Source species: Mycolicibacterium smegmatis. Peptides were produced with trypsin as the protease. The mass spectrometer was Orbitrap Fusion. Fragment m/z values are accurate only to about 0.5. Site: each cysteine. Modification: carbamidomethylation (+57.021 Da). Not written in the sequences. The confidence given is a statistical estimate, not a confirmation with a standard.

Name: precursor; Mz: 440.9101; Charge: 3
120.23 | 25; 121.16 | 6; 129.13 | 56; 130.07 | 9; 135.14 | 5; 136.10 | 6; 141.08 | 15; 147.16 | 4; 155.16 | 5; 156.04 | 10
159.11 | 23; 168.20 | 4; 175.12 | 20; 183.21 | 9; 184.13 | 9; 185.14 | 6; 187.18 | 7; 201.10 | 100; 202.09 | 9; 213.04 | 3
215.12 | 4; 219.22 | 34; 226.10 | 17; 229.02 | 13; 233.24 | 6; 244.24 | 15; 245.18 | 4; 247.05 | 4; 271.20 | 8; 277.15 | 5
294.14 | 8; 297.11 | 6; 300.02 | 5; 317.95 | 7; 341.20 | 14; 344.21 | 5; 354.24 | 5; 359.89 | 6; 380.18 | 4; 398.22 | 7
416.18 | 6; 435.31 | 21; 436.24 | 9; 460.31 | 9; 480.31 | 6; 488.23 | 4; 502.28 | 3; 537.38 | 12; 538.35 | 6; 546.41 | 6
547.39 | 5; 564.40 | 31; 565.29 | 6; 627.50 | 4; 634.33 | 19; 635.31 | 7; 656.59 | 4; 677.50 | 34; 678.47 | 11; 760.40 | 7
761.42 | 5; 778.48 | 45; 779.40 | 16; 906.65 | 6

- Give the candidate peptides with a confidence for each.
  DLADKTIEFIR (confident, 99%)

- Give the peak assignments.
  120.23 immonium F, 175.12 y1, 201.10 a2, 229.02 b2, 271.20 y2-NH3, 341.20 y8+++, 435.31 y3, 546.41 y4-H2O, 564.40 y4, 565.29 y4 isotope, 677.50 y5, 678.47 y5 isotope, 778.48 y6, 779.40 y6 isotope, 906.65 y7